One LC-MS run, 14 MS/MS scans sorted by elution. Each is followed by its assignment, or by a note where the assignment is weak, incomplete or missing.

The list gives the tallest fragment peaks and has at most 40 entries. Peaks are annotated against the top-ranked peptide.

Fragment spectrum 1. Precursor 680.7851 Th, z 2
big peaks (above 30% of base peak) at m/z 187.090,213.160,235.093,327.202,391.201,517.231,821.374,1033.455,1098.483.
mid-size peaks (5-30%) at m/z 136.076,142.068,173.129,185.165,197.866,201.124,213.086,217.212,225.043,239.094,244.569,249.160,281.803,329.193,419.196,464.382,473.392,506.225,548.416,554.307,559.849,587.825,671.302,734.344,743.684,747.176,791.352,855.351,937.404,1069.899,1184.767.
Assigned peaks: y3 +PM[+15.9949]K 391.201, y4 +D 506.225, y10 1098.483, b8 855.351, y3-CH4SO 327.202, y7-CH4SO 791.352, y8-NH3 937.404, a2 235.093, imm Y 136.076
Rank 1: MMSGVEGYDPM[+15.9949]K
Confidence in the match: 0.90
Intensity explained: 31%; Bonds covered: 3 of 11; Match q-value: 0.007; Observed mass: 1359.556 Da

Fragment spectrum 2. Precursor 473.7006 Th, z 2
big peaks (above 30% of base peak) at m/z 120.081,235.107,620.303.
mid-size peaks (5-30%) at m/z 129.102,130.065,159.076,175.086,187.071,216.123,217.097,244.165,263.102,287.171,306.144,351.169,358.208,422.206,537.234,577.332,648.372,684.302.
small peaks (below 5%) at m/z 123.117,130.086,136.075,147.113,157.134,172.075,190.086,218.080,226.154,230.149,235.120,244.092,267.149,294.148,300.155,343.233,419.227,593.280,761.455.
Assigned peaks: y1 +K 147.113, y2 +M[+15.9949] 294.148, y3 +G 351.169, y4 +A 422.206, y5 +D 537.234, y6 +F 684.302, b2 +DF 263.102, y1-H2O 129.102, y1-NH3 130.086, y2-CH4SO 230.149, y3-CH4SO 287.171, y4-CH4SO 358.208, y6-CH4SO 620.303, a2 235.107, int. DAG 244.092, imm F 120.081
Rank 1: DFFDAGM[+15.9949]K
Confidence in the match: 0.99
Intensity explained: 66%; Bonds covered: 6 of 7; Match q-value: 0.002; Observed mass: 945.387 Da
Likely also present: DALAYAVPK/2 at m/z 474.26, with b2 187.071, y2 244.165, b3 300.155, y3 343.233, y5 577.332, y6 648.372, y7 761.455

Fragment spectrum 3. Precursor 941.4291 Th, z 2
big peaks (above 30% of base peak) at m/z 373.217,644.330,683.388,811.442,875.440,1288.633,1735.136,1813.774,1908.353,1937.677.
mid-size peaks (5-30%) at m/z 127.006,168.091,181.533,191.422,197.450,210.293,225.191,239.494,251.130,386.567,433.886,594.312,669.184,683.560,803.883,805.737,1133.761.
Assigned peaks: y3 +PTR 373.217, y8 875.440, y12 1288.633, y6-CH4SO 683.388, y8-CH4SO 811.442
Rank 1: MSEM[+15.9949]VDGQLGALNM[+15.9949]PTR
Confidence in the match: 0.40
Also possible: M[+15.9949]SEMVDGQLGALNM[+15.9949]PTR [0.15]
Positional isomers that this scan does not fully resolve.
Observed mass: 1880.844 Da

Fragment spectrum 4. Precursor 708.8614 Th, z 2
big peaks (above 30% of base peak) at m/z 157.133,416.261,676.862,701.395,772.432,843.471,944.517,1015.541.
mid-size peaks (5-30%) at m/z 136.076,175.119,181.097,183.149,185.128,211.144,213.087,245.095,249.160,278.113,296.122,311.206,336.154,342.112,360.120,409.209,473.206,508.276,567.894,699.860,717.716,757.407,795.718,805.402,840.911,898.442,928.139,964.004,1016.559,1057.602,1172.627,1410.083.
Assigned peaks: y1 +R 175.119, y4 +AAV 416.261, y7 +GLD 701.395, y8 +A 772.432, y9 +A 843.471, y10 +T 944.517, y11 +L 1057.602, y12 +D 1172.627, b2 +M[+15.9949]P 245.095, b3 +D 360.120, b4 +L 473.206, b2-CH4SO 181.097, b3-H2O 342.112, b4-CH4SO 409.209, p-CH4SO++ 676.862, p-H2O++ 699.860, int. PD 213.087
Rank 1: M[+15.9949]PDLTAAGLDAAVR
Confidence in the match: 0.99
Intensity explained: 62%; Bonds covered: 8 of 13; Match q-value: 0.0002; Observed mass: 1415.708 Da

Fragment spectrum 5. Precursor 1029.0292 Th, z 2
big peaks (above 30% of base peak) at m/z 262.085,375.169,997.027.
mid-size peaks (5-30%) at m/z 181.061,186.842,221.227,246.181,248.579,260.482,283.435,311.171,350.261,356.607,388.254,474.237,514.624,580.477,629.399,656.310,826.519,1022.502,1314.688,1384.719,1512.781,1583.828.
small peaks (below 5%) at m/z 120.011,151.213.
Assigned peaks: y2 +VK 246.181, y4 +AA 388.254, y6 +QL 629.399, y13 1384.719, y15 +GA 1512.781, y16 +A 1583.828, b2 +NM[+15.9949] 262.085, b3 +I 375.169, b4 +V 474.237, b3-CH4SO 311.171, b7-NH3 656.310, p-CH4SO++ 997.027
Rank 1: NM[+15.9949]IVAGAAGVHFEDQLAAVK
Confidence in the match: 0.90
Intensity explained: 75%; Bonds covered: 8 of 19; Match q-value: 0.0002; Observed mass: 2056.044 Da

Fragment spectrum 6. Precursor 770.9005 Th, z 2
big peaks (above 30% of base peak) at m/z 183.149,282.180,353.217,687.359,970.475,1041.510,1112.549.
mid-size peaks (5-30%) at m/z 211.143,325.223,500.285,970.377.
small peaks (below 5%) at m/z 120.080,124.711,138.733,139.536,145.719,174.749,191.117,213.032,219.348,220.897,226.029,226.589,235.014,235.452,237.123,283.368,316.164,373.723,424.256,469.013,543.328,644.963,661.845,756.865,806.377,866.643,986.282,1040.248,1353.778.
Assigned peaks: y7 687.359, y10 +PAD 970.475, y11 +A 1041.510, y12 +A 1112.549, y14++ +PI 661.845, b3 +FAP 316.164, b5 +IA 500.285, a2 191.117, int. PI-CO 183.149, int. PI 211.143, int. API 282.180, int. APIA 353.217, imm F 120.080
Rank 1: FAPIAAPADPAAMAAR
Confidence in the match: 0.90
Intensity explained: 82%; Bonds covered: 6 of 15; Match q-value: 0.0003; Observed mass: 1539.786 Da

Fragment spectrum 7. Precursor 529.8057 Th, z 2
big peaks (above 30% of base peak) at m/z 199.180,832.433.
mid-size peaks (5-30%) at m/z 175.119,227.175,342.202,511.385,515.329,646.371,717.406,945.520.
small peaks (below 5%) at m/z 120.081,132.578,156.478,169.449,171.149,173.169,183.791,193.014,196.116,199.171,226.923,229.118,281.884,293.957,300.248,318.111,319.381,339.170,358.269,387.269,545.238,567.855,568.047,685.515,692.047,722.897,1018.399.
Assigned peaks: y1 +R 175.119, y3 +VL 387.269, y4 +Q 515.329, y5 +M 646.371, y6 +A 717.406, y7 +D 832.433, y8 +L 945.520, b2 +LL 227.175, b3 +D 342.202, a2 199.180, int. LD 229.118, int. DAM 318.111
Rank 1: LLDAMQVLR
Confidence in the match: 0.99
Intensity explained: 77%; Bonds covered: 7 of 8; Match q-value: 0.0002; Observed mass: 1057.597 Da

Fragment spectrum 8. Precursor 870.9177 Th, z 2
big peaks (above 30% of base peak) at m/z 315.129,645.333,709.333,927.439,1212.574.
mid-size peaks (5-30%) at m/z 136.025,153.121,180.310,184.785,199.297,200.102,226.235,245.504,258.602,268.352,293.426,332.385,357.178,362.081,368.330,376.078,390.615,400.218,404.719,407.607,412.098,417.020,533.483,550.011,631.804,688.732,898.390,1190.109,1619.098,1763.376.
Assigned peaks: y6 709.333, y8 +FA 927.439, y11 +GEV 1212.574, b3 +AGA 200.102, b4 +D 315.129, y6-CH4SO 645.333, int. GADI 357.178
Rank 1: AGADITGEVFAPNGFM[+15.9949]K
Confidence in the match: 0.90
Intensity explained: 48%; Bonds covered: 5 of 16; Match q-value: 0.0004; Observed mass: 1739.821 Da

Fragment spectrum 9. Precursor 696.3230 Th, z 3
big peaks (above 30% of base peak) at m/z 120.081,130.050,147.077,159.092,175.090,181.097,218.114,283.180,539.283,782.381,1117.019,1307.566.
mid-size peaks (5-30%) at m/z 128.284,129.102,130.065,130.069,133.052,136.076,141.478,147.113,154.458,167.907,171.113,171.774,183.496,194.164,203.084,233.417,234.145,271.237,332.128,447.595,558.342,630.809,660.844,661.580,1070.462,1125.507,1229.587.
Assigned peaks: y1 +K 147.113, y2 +S 234.145, y5 +SAF 539.283, y7 +GW 782.381, y12 1125.507, b2 +MA 203.084, b3 +E 332.128, y1-H2O 129.102, y4-NH3++ 218.114, a2 175.090, imm F 120.081, imm W 159.092
Rank 1: MAETFLPTAGGGGDGWSAFSK
Confidence in the match: 0.90
Intensity explained: 37%; Bonds covered: 7 of 20; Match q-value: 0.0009; Observed mass: 2085.947 Da

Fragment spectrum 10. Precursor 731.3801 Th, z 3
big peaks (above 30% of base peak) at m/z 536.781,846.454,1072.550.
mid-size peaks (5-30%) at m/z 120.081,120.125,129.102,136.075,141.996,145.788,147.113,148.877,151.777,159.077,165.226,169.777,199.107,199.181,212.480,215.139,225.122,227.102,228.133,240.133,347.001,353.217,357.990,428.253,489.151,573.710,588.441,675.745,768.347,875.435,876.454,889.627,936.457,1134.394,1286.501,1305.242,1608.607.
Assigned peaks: y1 +K 147.113, y8 846.454, y10 +PE 1072.550, y10++ 536.781, b9 936.457, y1-H2O 129.102, y4-H2O 428.253, int. ALAP 353.217, imm F 120.081, imm Y 136.075
Rank 1: AAGNLYQFALAPETEAVEVAK
Confidence in the match: 0.60
Observed mass: 2191.118 Da

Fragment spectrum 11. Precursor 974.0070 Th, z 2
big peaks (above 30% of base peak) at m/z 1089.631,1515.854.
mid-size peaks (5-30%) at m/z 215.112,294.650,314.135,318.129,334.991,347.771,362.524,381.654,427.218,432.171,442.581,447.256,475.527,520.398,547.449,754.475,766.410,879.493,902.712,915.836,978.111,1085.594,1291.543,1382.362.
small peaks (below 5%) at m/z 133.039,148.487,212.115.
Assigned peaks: y5 447.256, y8 +FTA 766.410, y9 +I 879.493, y11 +PL 1089.631, y15 1515.854, b3 +STE 318.129, b4 +N 432.171, int. PTD 314.135, int. PTDL 427.218
Rank 1: STENPTDLPLIFTASAAAK
Confidence in the match: 0.90
Intensity explained: 60%; Bonds covered: 6 of 18; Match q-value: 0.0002; Observed mass: 1945.999 Da

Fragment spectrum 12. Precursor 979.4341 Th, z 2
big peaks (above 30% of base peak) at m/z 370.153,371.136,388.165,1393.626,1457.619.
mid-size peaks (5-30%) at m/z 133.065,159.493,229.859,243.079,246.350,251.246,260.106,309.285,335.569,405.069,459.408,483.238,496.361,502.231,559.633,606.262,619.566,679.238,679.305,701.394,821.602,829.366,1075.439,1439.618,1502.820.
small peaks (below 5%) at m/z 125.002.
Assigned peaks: y7 829.366, y9 +MD 1075.439, y13 1457.619, b2 +QM 260.106, b3 +Q 388.165, y13-CH4SO 1393.626, y13-H2O 1439.618, b2-NH3 243.079, b3-H2O 370.153, b3-NH3 371.136, b4-H2O 483.238
Rank 1: QMQIPGLDMDAM[+15.9949]MAAYR
Confidence in the match: 0.45
Also possible: QMQIPGLDMDAMM[+15.9949]AAYR [0.45]
Positional isomers that this scan does not fully resolve.
Observed mass: 1956.854 Da

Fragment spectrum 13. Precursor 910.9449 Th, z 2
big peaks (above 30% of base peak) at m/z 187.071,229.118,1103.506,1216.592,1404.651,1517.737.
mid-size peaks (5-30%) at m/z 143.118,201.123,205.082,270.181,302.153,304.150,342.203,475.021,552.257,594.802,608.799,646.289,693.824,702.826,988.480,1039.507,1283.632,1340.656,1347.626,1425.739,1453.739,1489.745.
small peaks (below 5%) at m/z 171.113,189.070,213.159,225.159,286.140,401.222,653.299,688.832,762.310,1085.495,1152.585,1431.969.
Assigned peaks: y2 +EG 205.082, y3 +V 304.150, b2 +DL 229.118, b3 +L 342.203, b8 988.480, b9 +D 1103.506, b9++ 552.257, b10 +I 1216.592, b10++ 608.799, b11 +M 1347.626, b12 +G 1404.651, b12++ 702.826, b13 +I 1517.737, y2-H2O 187.071, y3-H2O 286.140, b9-CH4SO 1039.507, b9-H2O 1085.495, b10-CH4SO 1152.585, b11-CH4SO 1283.632, b12-CH4SO 1340.656, b12-H2O++ 693.824, b13-CH4SO 1453.739, a2 201.123, a13 1489.745, int. GI-CO 143.118, int. GI 171.113, int. MG 189.070, int. LV 213.159, int. GIV 270.181, int. IMG 302.153, int. MGIV 401.222
Rank 1: DLLVM[+15.9949]REDDIMGIVEG
Confidence in the match: 0.99
Intensity explained: 90%; Bonds covered: 9 of 15; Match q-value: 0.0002; Observed mass: 1819.875 Da

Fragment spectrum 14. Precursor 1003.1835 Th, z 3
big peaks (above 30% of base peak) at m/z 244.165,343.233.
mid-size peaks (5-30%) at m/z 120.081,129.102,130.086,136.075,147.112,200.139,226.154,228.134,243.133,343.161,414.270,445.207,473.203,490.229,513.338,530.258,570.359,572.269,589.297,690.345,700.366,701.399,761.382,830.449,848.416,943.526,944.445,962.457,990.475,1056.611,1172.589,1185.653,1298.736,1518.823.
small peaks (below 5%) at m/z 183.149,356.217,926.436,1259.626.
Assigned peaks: y1 +K 147.112, y2 +P 244.165, y3 +V 343.233, y4 +A 414.270, y5 +V 513.338, y6 +G 570.359, y7 +M 701.399, y8 +E 830.449, y9 +I 943.526, y10 +I 1056.611, y11 +E 1185.653, y12 +I 1298.736, y14 +GY 1518.823, b2 +QV 228.134, b3 +D 343.161, b4 +F 490.229, b5 +V 589.297, b6 +T 690.345, b7 +A 761.382, b8 +S 848.416, b9 +N 962.457, b11 +PL 1172.589, b12 +S 1259.626, y1-H2O 129.102, y1-NH3 130.086, y2-H2O 226.154, b4-NH3 473.203, b5-NH3 572.269, b9-H2O 944.445, a2 200.139, int. IE 243.133, int. IEI 356.217, imm F 120.081, imm Y 136.075
Rank 1: QVDFVTASNPLSTEGYIEIIEMGVAVPK
Confidence in the match: 0.99
Intensity explained: 94%; Bonds covered: 23 of 27; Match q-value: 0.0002; Observed mass: 3006.529 Da

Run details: Species sampled: Candidatus Thiodictyon syntrophicum str. Cad16. Recorded for this sample: strain: Cad16T; genome: GCA_002813775.1; material: cells from in situ dialysis bag culture; medium: autotrophic Pfennig's medium II; setting: Lake Cadagno chemocline, in situ. The digest was prepared with trypsin. Setup: Q Exactive, HCD.